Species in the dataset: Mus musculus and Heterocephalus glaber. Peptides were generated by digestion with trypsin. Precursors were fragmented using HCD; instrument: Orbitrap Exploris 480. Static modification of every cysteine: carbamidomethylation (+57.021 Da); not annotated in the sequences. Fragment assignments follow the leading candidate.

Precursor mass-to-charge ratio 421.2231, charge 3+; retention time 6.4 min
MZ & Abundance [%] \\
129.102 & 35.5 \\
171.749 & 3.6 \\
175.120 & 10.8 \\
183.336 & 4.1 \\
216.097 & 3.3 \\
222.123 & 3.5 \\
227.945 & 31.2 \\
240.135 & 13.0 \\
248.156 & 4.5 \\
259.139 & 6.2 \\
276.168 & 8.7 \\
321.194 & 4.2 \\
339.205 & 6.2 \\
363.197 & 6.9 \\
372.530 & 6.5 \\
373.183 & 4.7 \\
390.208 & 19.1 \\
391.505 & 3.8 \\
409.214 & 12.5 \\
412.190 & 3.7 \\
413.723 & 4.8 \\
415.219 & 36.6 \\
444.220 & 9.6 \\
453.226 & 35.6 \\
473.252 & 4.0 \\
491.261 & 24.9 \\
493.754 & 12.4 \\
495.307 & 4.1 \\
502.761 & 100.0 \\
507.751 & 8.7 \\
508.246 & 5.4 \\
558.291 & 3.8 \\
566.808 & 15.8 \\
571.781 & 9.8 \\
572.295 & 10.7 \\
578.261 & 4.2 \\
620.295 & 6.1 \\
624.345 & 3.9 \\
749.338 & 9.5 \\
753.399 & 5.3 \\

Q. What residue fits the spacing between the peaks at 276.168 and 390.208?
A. The spacing comes out at 114.040. That corresponds to asparagine (N), residue mass 114.043.

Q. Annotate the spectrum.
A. 175.120 y1; 276.168 y2; 390.208 y3; 491.261 y4; 620.295 y5; 749.338 y6; 453.226 y7^2+; 502.761 y8^2+; 566.808 y9^2+; 493.754 b8^2+; 259.139 y2-NH3; 373.183 y3-NH3; 473.252 y4-H2O; 444.220 y7-H2O^2+; 558.291 y9-NH3^2+; 240.135 b2-H2O; 339.205 b3-H2O; 495.307 b4-H2O; 248.156 b4-H2O^2+; 624.345 b5-H2O; 753.399 b6-H2O; 415.219 precursor-H2O^3+; 216.097 TN internal

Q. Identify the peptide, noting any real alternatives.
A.
1. EKVREETNTR (99%)

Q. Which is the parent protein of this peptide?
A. Coiled-coil domain-containing protein 177 (Ccdc177, Q3UHB8, Mus musculus), residues 679 to 688; it is shared, with other genes numbering 2.

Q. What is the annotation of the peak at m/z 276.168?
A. m/z 276.168 is identified as y2, representing the last 2 residues (TR), charge 1+.